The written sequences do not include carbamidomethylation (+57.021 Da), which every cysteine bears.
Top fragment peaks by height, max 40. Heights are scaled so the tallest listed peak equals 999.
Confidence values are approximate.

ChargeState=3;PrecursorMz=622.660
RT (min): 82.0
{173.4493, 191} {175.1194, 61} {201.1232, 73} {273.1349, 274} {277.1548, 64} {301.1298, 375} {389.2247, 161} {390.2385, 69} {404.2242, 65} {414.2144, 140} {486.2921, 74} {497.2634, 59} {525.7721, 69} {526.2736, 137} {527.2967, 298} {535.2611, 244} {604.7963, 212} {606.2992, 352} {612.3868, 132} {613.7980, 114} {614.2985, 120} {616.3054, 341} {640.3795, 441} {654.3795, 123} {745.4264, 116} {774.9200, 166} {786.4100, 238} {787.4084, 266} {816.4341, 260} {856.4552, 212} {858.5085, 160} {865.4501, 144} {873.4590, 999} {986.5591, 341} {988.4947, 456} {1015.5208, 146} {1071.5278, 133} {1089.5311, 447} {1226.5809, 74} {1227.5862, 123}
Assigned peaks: 873.4590 is y_8, 988.4947 is y_9, 1089.5311 is y_10, 640.3795 is b_5, 301.1298 is b_2, 606.2992 is y_5, 527.2967 is b_4, 273.1349 is a_2, 816.4341 is y_7, 535.2611 is y_4, 856.4552 is y_15-NH3 2+, 604.7963 is y_11-H2O 2+, 774.9200 is y_14-NH3 2+, 389.2247 is b_6 2+, 414.2144 is b_3, 1071.5278 is y_10-H2O, 612.3868 is a_5, 614.2985 is y_11 2+ isotope, 613.7980 is y_11 2+, 1226.5809 is y_11, 525.7721 is b_9 2+, 390.2385 is internal-YLL, 277.1548 is internal-YL, 175.1194 is y_1, 497.2634 is b_8 2+
Best hit: HYLLLHTDGPLASSWR
Chance of being right: 0.99
Modified residues: none | Elemental formula: C86H128N24O23 | Share of listed intensity explained: 70% | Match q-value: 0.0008 | Protein match: Sestrin-2 (SESN2, P58004) | Measured neutral mass: 1864.958 Da

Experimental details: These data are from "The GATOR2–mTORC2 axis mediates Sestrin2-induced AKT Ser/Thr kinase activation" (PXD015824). Sampled organism(s): Homo sapiens. Recorded for this sample: strain: HepG2; material: cell lysate; extract: anti-Flag pull-down; time: 24 h after adenovirus. Protease for the digest: trypsin. Fragment spectra were generated by HCD and measured on Orbitrap Fusion.